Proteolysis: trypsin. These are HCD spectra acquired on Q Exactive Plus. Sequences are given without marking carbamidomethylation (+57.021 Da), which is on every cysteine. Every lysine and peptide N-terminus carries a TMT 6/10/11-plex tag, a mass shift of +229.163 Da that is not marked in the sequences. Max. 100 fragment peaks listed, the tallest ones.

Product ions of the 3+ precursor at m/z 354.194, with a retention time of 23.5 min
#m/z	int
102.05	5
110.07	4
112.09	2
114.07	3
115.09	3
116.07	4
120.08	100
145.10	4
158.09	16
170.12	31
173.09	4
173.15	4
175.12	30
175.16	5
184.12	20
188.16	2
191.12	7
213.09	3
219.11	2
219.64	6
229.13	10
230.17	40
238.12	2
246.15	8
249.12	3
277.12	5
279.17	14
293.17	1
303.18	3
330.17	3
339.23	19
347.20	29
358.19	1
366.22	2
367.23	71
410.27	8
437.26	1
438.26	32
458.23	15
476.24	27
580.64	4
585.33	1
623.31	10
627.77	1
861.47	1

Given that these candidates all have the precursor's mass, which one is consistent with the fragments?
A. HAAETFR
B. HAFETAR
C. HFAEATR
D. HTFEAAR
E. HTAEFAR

B
Number of matched b and y ions: 6 for A, 11 for B, 7 for C, 4 for D and 4 for E.

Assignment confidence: high, 99%
Identified fragments: 102.05: immonium E; 110.07: immonium H; 112.09: immonium R-NH3; 120.08: immonium F; 145.10: int TA-CO; 158.09: y1-NH3; 173.09: int TA; 175.12: y1; 184.12: b1^2+; 191.12: int AF-CO; 219.11: int AF; 219.64: b2^2+; 229.13: y2-NH3; 230.17: intact tag; 246.15: y2; 249.12: int FE-CO; 277.12: int FE; 293.17: b3^2+; 330.17: y3-NH3; 339.23: a1; 347.20: y3; 367.23: b1; 410.27: a2; 438.26: b2; 458.23: y4-H2O; 476.24: y4; 585.33: b3; 623.31: y5